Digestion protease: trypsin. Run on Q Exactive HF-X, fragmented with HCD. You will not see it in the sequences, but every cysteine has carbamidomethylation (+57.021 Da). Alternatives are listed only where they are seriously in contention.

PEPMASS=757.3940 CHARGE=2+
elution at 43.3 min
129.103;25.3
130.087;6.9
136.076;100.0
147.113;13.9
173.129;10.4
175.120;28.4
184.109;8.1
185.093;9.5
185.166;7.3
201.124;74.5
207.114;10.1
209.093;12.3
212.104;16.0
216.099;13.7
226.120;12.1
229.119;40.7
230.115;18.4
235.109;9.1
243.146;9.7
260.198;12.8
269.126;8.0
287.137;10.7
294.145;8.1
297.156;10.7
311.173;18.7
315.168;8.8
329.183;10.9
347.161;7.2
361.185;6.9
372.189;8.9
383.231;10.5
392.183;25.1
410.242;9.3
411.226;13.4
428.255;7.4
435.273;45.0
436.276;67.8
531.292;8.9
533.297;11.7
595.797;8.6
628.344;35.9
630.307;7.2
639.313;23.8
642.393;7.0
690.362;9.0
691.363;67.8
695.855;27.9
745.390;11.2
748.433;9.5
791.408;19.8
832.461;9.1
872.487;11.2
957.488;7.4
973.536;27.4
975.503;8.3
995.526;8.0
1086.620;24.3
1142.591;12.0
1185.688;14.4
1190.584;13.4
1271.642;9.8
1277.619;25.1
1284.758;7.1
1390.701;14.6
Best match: NKEFYWISGEIK (99%)
Theoretical neutral mass: 1512.7613 Da
Precursor error: +8.0 ppm
Explained intensity: 27%
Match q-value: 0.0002
Measured neutral mass: 1512.773 Da
Fragment annotation: 136.076: imm Y; 691.363: y_11-H2O++; 129.103: y_1-H2O+; 147.113: y_1+; 260.198: y_2+; 226.120: b_2-NH3+; 1142.591: y_9+; 533.297: y_5+; 1271.642: y_10+; 243.146: b_2+; 832.461: y_7+; 372.189: b_3+; 995.526: y_8+; 428.255: y_4-H2O+; 130.087: y_1-NH3+
Likely co-fragmented peptide: QTVVLTNANLAELK [z=2] - 230.115: b_2+; 329.183: b_3+; 872.487: y_8+; 973.536: y_9+; 1086.620: y_10+; 1185.688: y_11+; 1284.758: y_12+